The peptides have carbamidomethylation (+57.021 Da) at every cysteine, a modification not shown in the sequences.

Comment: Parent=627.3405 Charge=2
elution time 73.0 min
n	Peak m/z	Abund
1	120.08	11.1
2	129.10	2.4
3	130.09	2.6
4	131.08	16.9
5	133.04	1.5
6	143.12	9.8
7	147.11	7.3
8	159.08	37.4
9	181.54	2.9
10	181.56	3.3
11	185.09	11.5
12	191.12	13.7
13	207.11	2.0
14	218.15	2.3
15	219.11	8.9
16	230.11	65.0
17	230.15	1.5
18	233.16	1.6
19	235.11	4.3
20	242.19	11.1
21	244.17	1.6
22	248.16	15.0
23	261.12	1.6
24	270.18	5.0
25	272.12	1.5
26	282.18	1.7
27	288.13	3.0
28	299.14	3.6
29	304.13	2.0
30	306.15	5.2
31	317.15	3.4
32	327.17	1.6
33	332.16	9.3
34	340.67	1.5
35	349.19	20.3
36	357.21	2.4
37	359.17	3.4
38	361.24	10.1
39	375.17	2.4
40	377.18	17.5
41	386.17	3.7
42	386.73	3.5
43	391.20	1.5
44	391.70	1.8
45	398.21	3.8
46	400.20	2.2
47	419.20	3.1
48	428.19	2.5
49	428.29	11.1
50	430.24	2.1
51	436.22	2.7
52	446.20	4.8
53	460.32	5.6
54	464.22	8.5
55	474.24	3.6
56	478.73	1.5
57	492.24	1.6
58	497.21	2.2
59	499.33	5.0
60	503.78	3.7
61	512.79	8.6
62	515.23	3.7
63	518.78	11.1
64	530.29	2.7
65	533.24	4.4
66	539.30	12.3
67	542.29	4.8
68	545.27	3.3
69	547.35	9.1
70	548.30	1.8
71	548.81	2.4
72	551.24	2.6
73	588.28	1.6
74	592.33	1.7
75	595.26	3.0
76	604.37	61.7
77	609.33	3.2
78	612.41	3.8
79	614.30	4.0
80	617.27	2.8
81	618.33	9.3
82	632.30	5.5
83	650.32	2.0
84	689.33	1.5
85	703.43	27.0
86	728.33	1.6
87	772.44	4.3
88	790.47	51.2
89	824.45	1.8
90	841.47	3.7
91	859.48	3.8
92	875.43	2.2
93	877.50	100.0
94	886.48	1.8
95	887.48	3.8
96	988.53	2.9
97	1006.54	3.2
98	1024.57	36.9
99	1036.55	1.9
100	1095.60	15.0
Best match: SAAFSSVGSVITK - confident
Modified residues: none
Formula: C55H92N14O19
Mass error: +0.1 ppm
Matched intensity: 77%
Backbone bonds with an ion: 11 of 12
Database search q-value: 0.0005
Source protein: Tumor protein D52 (Tpd52, Q62393)
Protein positions: 150-162
Protein's organism: Mus musculus
Neutral mass: 1252.666 Da
Specificity: one end was not made by the enzyme
Peak labels: y1 147.11, y2 248.16, y3 361.24, y4 460.32, y5 547.35, y6 604.37, y7 703.43, y8 790.47, y9 877.50, y10 1024.57, y10++ 512.79, y11 1095.60, y11++ 548.30, b2 159.08, b3 230.11, b4 377.18, b5 464.22, b6 551.24, b7 650.32, y1-H2O 129.10, y1-NH3 130.09, y2-H2O 230.15, y8-H2O++ 386.73, y9-H2O 859.48, y9-H2O++ 430.24, y10-H2O++ 503.78, y11-H2O++ 539.30, b4-H2O 359.17, b5-H2O 446.20, b6-H2O 533.24, b7-H2O 632.30, b8-H2O 689.33, b10-H2O 875.43, a2 131.08, a4 349.19, a5 436.22, parent-H2O++ 618.33, internal-AF-CO 191.12, internal-FS-CO 207.11, internal-AF 219.11, internal-FS 235.11, internal-AFS-H2O 288.13, internal-AFS 306.15, internal-GSVI 357.21, immonium F 120.08, y11++ 13C 548.81

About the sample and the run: Organism(s): Mus musculus. Immortalized mouse bone-marrow-derived macrophages were stimulated with hexa-acylated Kdo2-lipid A or tetra-acylated lipid IVa extracellularly, by transfection, or by Pam3CSK4 priming followed by transfection (non-canonical inflammasome stimulation), and profiled by label-free proteomics. These runs are a pilot comparing acyloxyacyl hydrolase (AOAH) knockout and wild-type macrophages under double stimulation with Kdo2-lipid A. The sample: strain: immortalized bone-marrow-derived macrophages (iBMDM); material: cells; genotype: wild type; treatment: Pam3CSK4 priming then transfected Kdo2-lipid A (double stimulation); time: 6 h priming then 24 h transfection. The digestion used trypsin. Which instrument and fragmentation? LTQ Orbitrap Elite and HCD.